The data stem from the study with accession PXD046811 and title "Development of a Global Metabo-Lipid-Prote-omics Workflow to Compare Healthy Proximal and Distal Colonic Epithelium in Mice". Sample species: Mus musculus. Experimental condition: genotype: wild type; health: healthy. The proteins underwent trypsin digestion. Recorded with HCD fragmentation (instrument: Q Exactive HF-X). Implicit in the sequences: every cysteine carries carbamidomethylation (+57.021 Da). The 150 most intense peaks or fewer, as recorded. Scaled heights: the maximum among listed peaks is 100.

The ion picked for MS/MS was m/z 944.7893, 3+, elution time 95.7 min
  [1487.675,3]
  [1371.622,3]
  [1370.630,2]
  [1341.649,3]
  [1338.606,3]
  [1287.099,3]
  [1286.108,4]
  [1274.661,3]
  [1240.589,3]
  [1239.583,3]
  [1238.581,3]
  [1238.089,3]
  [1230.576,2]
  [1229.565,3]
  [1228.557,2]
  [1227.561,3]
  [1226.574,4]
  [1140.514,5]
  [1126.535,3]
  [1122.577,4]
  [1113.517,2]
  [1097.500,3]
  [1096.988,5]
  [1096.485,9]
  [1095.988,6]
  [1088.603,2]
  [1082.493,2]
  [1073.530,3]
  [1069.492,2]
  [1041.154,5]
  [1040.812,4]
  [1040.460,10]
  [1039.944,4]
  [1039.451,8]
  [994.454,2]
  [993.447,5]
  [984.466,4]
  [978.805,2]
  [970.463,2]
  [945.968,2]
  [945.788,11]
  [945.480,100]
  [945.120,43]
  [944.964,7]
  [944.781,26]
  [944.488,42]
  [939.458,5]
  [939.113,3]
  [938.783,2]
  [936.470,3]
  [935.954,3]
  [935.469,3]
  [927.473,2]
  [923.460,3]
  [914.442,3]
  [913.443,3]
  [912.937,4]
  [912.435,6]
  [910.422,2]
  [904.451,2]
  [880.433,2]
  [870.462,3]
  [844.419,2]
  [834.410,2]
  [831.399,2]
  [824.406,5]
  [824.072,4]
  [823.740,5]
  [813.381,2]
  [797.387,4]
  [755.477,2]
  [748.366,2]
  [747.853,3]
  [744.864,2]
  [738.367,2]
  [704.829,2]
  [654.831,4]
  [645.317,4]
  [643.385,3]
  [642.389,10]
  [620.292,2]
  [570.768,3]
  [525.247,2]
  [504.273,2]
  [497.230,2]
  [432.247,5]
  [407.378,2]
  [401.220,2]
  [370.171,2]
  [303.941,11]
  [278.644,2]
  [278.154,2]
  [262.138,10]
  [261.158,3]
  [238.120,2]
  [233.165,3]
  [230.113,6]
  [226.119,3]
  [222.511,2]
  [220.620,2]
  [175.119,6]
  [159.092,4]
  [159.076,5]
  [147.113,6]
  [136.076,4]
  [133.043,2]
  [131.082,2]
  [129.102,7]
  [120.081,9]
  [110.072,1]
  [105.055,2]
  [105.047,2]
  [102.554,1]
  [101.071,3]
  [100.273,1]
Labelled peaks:
147.11,y1 +K
262.14,y2 +D
432.25,y4 +GI
642.39,y6 +PI
755.48,y7 +I
504.27,y9++ +HD
1122.58,y10 +D
654.83,y12++ +GE
747.85,y14++ +GE
797.39,y15++ +V
823.74,y22+++
993.45,b8
497.23,b8++
1140.51,b9 +F
570.77,b9++
1239.58,b10 +V
620.29,b10++
1039.45,b18++
1095.99,b19++ +I
1229.57,b22++ +PIG
1286.11,b23++ +I
129.10,y1-H2O
1226.57,y22-NH3++
938.78,parent-H2O+++
110.07,imm H
120.08,imm F
133.04,imm C(cam)
824.07,y22+++ iso1
824.41,y22+++ iso2
939.11,parent-H2O+++ iso1
994.45,b8 iso1
1039.94,b18++ iso1
1096.49,b19++ iso1
1096.99,b19++ iso2
1240.59,b10 iso1
Likeliest peptide: TFDCRDVVFVVGEGEDHDIPIGIDK - 99%
Elemental formula: C124H190N32O42S
Calculated mass: 2831.3436 Da
Precursor mass error: +0.9 ppm
Bonds covered: 14 of 24
From protein: Peptidyl-prolyl cis-trans isomerase FKBP5 (Fkbp5, Q64378)
Precursor neutral mass: 2831.346 Da